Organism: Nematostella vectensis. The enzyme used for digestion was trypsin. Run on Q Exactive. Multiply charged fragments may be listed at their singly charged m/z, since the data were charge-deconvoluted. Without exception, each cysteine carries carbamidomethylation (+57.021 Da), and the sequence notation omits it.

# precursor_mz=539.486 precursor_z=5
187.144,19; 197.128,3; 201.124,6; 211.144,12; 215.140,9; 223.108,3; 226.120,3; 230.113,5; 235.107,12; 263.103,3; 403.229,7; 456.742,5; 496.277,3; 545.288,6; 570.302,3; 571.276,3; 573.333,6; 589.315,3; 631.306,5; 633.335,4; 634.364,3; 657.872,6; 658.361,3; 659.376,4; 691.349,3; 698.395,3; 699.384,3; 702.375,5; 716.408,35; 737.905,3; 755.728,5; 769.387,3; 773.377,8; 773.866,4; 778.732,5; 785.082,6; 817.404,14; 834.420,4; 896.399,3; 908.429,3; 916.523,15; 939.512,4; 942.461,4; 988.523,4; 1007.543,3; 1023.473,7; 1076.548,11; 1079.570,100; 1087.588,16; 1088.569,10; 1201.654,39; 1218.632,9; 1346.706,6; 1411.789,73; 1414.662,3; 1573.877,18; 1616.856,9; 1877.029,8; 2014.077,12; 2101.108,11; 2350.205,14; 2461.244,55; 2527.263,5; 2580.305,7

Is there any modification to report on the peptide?
No modification to report.

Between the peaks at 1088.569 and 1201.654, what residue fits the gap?
A residue mass of 113.084, that of leucine or isoleucine (L/I), matches the observed gap of 113.085.

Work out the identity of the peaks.
187.144 a2, 197.128 b2-H2O, 201.124 int TV, 211.144 int PL, 215.140 b2, 230.113 int TQ, 496.277 int PLIGD, 657.872 y12 2+, 659.376 y5, 698.395 y6-H2O, 699.384 y6-NH3, 716.408 y6, 916.523 y8, 1007.543 y19 2+, 1088.569 y10, 1201.654 y11, 1411.789 y13, 1877.029 y18, 2014.077 y19, 2101.108 y20, 2461.244 y23-H2O, 2580.305 y24

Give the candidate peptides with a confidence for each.
LTQSYSHGLASHPLIGDTVGQRLDK (99%)

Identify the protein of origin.
Medium-chain acyl-CoA ligase ACSF2, mitochondrial (NEMVEDRAFT_v1g237955, A7RFX5), residues 54 to 78.